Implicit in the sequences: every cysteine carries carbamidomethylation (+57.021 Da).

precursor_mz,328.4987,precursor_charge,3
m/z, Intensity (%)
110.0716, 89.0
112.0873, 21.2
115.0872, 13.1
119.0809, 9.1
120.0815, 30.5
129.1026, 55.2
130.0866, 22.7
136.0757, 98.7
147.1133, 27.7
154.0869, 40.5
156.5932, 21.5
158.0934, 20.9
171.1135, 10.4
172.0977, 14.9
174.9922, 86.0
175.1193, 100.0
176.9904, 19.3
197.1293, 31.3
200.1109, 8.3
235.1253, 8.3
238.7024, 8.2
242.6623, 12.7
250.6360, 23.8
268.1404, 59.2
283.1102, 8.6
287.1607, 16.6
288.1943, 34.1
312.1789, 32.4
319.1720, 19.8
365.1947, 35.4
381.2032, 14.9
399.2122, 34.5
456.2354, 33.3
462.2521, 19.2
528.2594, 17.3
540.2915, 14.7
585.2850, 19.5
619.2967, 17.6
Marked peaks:
- 110.0716: immonium H
- 112.0873: immonium R-17
- 136.0757: immonium Y
- 156.5932: y2(2+)
- 158.0934: y1-17
- 175.1193: y1
- 200.1109: y3(2+)
- 268.1404: b2
- 312.1789: y2
- 365.1947: b3
- 381.2032: y3-18
- 399.2122: y3
- 456.2354: y4
- 528.2594: b4
- 585.2850: b5
- 619.2967: y5
Proposed peptides:
#1 (pyro)-QRPYGSHR | confident
Modifications: cyclisation to pyroglutamate on the N-terminus
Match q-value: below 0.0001
Neutral mass: 982.474 Da
Stretches of unproven order: Q1-R2

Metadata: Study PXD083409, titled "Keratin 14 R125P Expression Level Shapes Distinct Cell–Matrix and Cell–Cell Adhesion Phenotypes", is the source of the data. Organism(s): Homo sapiens. Sample conditions: material: integrin adhesion complexes from keratinocytes; time: 72 h culture; extract: DTBP-crosslinked integrin adhesion complex isolation, in-gel trypsin digestion. Protease for the digest: trypsin. The experiment used Q Exactive HF as its mass spectrometer.